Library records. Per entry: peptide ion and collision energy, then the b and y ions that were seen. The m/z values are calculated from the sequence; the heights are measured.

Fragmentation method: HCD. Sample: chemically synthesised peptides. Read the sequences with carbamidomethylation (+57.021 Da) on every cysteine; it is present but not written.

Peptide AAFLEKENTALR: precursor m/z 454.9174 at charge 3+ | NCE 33
<peaks>
1073.595   6 y9
960.511   59 y8
903.457   12 b8
831.468   60 y7
703.373   100 y6
646.354   12 y11^2
610.835   62 y10^2
574.331   50 y5
537.301   81 y9^2
532.277   3 b5
480.759   46 y8^2
460.288   24 y4
452.232   10 b8^2
416.238   61 y7^2
359.240   24 y3
290.150   10 b3
288.203   15 y2
175.119   25 y1
143.081   40 b2
</peaks>

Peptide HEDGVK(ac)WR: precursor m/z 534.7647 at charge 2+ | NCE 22
<peaks>
931.463   75 y7
894.410   5 b7
802.421   100 y6
708.331   10 b6
687.394   28 y5
630.372   3 y4
538.226   16 b5
531.304   12 y3
382.136   18 b3
267.109   72 b2
175.119   6 y1
</peaks>

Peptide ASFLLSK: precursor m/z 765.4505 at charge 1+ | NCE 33
<peaks>
694.413   8 y6
619.345   7 b6
607.381   13 y5
532.313   18 b5
460.313   26 y4
419.229   100 b4
347.229   71 y3
306.145   95 b3
234.145   56 y2
147.113   16 y1
</peaks>

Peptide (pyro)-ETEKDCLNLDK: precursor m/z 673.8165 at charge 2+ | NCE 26
<peaks>
1200.520   73 b10
1085.493   28 b9
1005.503   12 y8
972.409   32 b8
877.408   100 y7
858.366   34 b7
762.381   63 y6
745.282   25 b6
602.351   19 y5
585.251   54 b5
567.777   18 y9^2
503.255   57 y8^2
489.267   52 y4
470.225   6 b4
375.224   46 y3
262.140   99 y2
213.087   5 b2
147.113   77 y1
</peaks>

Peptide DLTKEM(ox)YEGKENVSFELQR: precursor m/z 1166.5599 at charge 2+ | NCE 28
<peaks>
1435.718   15 y12
1306.675   77 y11
1211.561   23 b10
1121.559   46 y9
1109.046   62 y18^2
1052.504   54 y17^2
1026.445   23 b8
1001.981   54 y16^2
992.516   54 y8
937.933   23 y15^2
897.402   38 b7
878.473   15 y7
779.405   100 y6
734.339   23 b6
692.373   15 y5
587.304   46 b5
545.304   23 y4
458.261   15 b4
416.262   31 y3
303.178   15 y2
175.119   54 y1
</peaks>

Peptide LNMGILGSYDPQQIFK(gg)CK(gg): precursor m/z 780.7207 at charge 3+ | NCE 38
<peaks>
1391.674   2 y9
1276.647   14 y8
1179.594   1 y7
1064.508   2 b10
1051.535   4 y6
923.477   12 y5
810.393   39 y4
786.418   2 b8
699.386   1 b7
696.340   19 y9^2
663.324   52 y3
642.364   3 b6
638.827   6 y8^2
529.280   13 b5
421.186   100 y2
416.196   33 b4
359.175   8 b3
261.156   29 y1
228.134   73 b2
</peaks>